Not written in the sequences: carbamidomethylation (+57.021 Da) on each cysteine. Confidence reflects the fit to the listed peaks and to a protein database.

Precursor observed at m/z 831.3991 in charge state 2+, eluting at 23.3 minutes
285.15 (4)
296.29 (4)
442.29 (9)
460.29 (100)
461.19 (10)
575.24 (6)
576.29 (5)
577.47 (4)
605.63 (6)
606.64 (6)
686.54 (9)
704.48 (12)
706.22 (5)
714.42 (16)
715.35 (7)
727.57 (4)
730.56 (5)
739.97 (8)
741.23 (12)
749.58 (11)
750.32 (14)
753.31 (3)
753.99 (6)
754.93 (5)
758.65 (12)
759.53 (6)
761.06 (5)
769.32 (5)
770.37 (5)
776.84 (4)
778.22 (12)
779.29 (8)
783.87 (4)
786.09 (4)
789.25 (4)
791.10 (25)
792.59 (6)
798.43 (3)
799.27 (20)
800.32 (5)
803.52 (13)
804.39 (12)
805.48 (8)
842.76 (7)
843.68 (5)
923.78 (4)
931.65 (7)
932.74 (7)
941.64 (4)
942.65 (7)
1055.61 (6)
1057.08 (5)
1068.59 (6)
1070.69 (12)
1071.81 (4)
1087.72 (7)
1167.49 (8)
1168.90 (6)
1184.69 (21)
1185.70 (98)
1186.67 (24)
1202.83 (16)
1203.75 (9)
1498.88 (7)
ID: QFGNFHKVEDPSEK
How sure: high
Close rivals: none found
Bonds covered: 6 of 13
Order not shown by the fragments: Q1-F5, P11-K14
Peak assignments:
460.29  y4
575.24  y5
704.48  y6
803.52  y7
931.65  y8
1068.59  y9
1087.72  b9
1202.83  b10
442.29  y4-H2O
686.54  y6-H2O
714.42  b6-NH3
941.64  b8-NH3
1070.69  b9-NH3
1184.69  b10-H2O
1185.70  b10-NH3
1498.88  b13-NH3
758.65  b13²⁺ or y13-H2O²⁺
461.19  y4 13C
715.35  b6-NH3 13C
1071.81  b9-NH3 13C
1186.67  b10-NH3 13C
1203.75  b10 13C

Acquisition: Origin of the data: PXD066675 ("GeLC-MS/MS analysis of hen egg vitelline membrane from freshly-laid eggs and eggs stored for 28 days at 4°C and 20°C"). The sample was taken from Gallus gallus. Experimental condition: strain: Lohmann Tradition laying hens; material: egg vitelline membrane; time: 28 days storage; treatment: storage at 4 °C. The protease used was trypsin. The peptides were measured on LTQ Orbitrap Velos. Expect fragment mass errors of up to 0.5 m/z.